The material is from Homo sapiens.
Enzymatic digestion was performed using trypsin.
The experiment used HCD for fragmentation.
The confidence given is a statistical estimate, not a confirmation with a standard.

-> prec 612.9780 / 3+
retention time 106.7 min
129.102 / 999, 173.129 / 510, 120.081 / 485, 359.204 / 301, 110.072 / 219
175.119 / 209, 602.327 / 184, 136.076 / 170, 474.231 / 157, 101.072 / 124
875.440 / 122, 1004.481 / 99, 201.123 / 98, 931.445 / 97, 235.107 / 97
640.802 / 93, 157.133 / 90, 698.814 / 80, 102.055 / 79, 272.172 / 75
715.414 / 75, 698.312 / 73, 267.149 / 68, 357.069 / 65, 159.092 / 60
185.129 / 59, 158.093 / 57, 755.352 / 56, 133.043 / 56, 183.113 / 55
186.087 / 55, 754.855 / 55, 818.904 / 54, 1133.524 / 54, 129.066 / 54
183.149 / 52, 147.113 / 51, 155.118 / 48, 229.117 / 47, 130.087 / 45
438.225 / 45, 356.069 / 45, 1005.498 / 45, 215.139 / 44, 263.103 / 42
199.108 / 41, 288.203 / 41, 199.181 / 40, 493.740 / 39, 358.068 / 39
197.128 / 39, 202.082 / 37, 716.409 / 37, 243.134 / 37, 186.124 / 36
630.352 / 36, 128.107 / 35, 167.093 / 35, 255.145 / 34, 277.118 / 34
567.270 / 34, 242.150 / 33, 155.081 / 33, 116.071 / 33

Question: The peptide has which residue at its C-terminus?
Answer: Arginine, symbol R.

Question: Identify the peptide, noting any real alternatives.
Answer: TVKLDFEEC(+57.02)LKDSPR (99%)

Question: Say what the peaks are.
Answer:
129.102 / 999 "?", 173.129 / 510 "a2", 120.081 / 485 "imm F", 359.204 / 301 "y3", 110.072 / 219 "?"
175.119 / 209 "y1", 602.327 / 184 "y5", 136.076 / 170 "?", 474.231 / 157 "y4", 101.072 / 124 "?"
875.440 / 122 "y7", 1004.481 / 99 "y8", 201.123 / 98 "b2", 931.445 / 97 "?", 235.107 / 97 "int(DF-CO)"
640.802 / 93 "y10^2+", 157.133 / 90 "?", 698.814 / 80 "y11^2+ M+1", 102.055 / 79 "imm E", 272.172 / 75 "y2"
715.414 / 75 "y6", 698.312 / 73 "y11^2+", 267.149 / 68 "?", 357.069 / 65 "?", 159.092 / 60 "?"
185.129 / 59 "?", 158.093 / 57 "y1-NH3", 755.352 / 56 "y12^2+ M+1", 133.043 / 56 "imm C(cam)", 183.113 / 55 "b2-H2O"
186.087 / 55 "?", 754.855 / 55 "y12^2+", 818.904 / 54 "y13^2+", 1133.524 / 54 "y9", 129.066 / 54 "?"
183.149 / 52 "?", 147.113 / 51 "?", 155.118 / 48 "?", 229.117 / 47 "int(LD)", 130.087 / 45 "?"
438.225 / 45 "y7^2+", 356.069 / 45 "?", 1005.498 / 45 "?", 215.139 / 44 "?", 263.103 / 42 "int(DF)"
199.108 / 41 "?", 288.203 / 41 "?", 199.181 / 40 "?", 493.740 / 39 "y8-H2O^2+", 358.068 / 39 "?"
197.128 / 39 "?", 202.082 / 37 "?", 716.409 / 37 "?", 243.134 / 37 "?", 186.124 / 36 "?"
630.352 / 36 "?", 128.107 / 35 "?", 167.093 / 35 "?", 255.145 / 34 "y2-NH3", 277.118 / 34 "int(FE)"
567.270 / 34 "y9^2+", 242.150 / 33 "?", 155.081 / 33 "?", 116.071 / 33 "?"

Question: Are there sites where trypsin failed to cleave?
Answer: 2 found, after K3 and K11.

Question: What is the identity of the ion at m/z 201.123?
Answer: The signal at m/z 201.123 corresponds to b2, namely the first 2 residues (TV), charge 1+.

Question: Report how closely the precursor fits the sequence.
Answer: The calculated value is m/z 612.9769, and the resulting error is +1.9 ppm.